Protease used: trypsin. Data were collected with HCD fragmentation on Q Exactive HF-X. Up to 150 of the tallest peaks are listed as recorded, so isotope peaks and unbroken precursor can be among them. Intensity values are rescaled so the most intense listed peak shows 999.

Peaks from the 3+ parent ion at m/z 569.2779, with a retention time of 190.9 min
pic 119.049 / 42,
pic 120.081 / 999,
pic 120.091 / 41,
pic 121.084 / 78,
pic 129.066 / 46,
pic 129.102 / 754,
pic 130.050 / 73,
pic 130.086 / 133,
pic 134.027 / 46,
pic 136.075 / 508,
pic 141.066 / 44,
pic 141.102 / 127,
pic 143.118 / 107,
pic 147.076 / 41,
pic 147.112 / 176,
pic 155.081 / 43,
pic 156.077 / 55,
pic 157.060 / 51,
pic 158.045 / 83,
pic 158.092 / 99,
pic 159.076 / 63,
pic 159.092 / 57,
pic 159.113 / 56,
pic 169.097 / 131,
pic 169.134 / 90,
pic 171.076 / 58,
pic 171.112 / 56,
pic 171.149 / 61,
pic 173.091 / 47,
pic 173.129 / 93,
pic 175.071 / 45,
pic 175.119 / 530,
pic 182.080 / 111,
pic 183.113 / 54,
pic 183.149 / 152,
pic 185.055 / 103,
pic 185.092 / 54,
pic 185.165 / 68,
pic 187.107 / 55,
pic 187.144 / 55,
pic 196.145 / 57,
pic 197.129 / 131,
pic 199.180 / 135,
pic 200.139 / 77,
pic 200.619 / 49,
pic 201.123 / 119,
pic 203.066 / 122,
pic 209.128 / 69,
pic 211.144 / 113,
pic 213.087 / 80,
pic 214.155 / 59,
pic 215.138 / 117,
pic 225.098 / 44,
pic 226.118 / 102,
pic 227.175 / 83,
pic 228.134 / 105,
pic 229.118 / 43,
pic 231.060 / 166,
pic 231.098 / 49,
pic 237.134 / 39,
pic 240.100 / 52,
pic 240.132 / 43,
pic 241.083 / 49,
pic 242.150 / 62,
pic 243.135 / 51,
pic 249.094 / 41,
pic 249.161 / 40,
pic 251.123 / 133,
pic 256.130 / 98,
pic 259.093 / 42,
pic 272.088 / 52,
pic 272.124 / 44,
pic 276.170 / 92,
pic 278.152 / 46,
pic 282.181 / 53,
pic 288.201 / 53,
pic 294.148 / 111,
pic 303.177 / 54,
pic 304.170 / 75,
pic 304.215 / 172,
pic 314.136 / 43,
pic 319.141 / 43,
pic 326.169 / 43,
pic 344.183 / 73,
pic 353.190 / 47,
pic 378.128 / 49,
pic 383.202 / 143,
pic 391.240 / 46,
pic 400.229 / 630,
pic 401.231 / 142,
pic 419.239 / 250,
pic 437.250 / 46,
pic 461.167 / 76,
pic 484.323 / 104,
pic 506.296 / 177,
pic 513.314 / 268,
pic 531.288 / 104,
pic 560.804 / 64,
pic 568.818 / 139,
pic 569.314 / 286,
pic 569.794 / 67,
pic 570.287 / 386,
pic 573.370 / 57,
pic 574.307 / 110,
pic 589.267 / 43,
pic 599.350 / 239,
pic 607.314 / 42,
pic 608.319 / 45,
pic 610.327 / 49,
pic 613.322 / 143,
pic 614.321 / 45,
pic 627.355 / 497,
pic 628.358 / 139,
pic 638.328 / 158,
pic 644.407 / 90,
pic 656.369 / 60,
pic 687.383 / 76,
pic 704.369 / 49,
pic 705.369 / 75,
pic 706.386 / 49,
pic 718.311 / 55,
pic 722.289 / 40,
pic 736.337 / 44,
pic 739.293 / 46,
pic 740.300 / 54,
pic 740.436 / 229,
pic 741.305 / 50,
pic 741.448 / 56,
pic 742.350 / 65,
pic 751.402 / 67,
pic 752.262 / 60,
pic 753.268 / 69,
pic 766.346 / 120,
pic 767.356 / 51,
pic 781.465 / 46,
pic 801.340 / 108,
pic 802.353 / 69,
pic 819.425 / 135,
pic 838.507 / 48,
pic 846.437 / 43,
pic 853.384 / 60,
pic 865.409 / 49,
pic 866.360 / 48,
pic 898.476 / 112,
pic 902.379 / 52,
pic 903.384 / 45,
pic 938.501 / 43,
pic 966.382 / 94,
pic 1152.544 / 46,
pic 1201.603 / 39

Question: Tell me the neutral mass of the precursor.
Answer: By the relation M = (m/z − 1.00728) × 3, M is 1704.812 Da.

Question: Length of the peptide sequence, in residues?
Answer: Number of residues: 14.

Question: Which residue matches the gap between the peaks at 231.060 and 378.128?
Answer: For a gap of 147.068, the match is phenylalanine (F), with residue mass 147.068.

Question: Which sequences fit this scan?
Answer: {"N[+0.9840]DFKPDTM[+15.9949]INLPQR": 0.98}

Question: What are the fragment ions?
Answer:
175.12  y_1
303.18  y_2
400.23  y_3
200.62  y_3^2+
513.31  y_4
627.36  y_5
740.44  y_6
231.06  b_2
378.13  b_3
718.31  b_6
966.38  b_8
766.35  b_13^2+
158.09  y_1-NH3
383.20  y_3-NH3
610.33  y_5-NH3
801.34  b_7-H2O
203.07  a_2
314.14  internal PDT
461.17  internal PDTM[+15.9949]
120.08  Imm-F
121.08  Imm-F 13C
401.23  y_3 13C
628.36  y_5 13C

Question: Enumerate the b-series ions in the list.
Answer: b2, b3, b6, b8 and b13.

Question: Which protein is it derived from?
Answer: KIAA1549 like (KIAA1549L, A0A5F4WJC1, Callithrix jacchus), residues 1510 to 1523; it is shared, with other genes numbering 2.